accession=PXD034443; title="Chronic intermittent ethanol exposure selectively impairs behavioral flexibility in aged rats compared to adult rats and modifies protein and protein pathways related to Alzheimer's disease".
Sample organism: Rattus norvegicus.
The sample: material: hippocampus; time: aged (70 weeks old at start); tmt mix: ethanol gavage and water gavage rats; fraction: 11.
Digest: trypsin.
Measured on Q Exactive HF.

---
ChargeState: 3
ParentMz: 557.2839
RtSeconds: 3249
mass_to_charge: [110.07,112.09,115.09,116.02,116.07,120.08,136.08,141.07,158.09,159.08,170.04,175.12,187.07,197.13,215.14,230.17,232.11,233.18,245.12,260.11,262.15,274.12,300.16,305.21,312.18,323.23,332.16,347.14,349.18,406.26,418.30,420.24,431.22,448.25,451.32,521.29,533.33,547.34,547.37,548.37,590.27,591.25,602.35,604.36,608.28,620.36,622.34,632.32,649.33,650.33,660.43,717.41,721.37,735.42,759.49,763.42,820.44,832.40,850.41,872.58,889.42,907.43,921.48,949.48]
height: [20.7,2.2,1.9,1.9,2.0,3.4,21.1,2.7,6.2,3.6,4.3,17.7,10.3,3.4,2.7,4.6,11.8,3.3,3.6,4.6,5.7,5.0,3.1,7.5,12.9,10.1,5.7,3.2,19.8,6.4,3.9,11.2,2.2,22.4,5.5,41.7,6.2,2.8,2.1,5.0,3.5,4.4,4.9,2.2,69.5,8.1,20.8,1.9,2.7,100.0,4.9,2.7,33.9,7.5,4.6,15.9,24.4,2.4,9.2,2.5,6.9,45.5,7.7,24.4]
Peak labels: 175.12 y1 +R, 262.15 y2 +S, 349.18 y3 +S, 448.25 y4 +V, 608.28 y5 +C[Carbamidomethyl], 721.37 y6 +I, 850.41 y7 +E, 907.43 y8 +G, 406.26 b1 +[TMTpro]-T, 521.29 b2 +D, 650.33 b3 +E, 763.42 b4 +I, 820.44 b5 +G, 949.48 b6 +E, 158.09 y1-NH3, 245.12 y2-NH3, 332.16 y3-NH3, 431.22 y4-NH3, 590.27 y5-H2O, 591.25 y5-NH3, 832.40 y7-H2O, 889.42 y8-H2O, 632.32 b3-H2O, 622.34 a3, 735.42 a4, 921.48 a6, 159.08 internal GE-CO, 187.07 internal GE, 232.11 internal C[Carbamidomethyl]V-CO, 260.11 internal C[Carbamidomethyl]V, 274.12 internal IC[Carbamidomethyl], 300.16 internal EIG, 347.14 internal C[Carbamidomethyl]VS, 112.09 imm. R-NH3, 305.21 tag ion
Proposed sequence: [TMTpro]-TDEIGEIC[Carbamidomethyl]VSSR
P(correct): 0.99
Mass error: -0.9 ppm | Intensity explained: 77% | Bonds covered: 11 of 11 | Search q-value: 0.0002 | Protein: Disco-interacting protein 2 homolog B (Dip2b, A0ABK0M0J6) | Position in protein: 743-754 | Organism: Rattus norvegicus | Neutral mass: 1668.830 Da | Order not shown by the fragments: none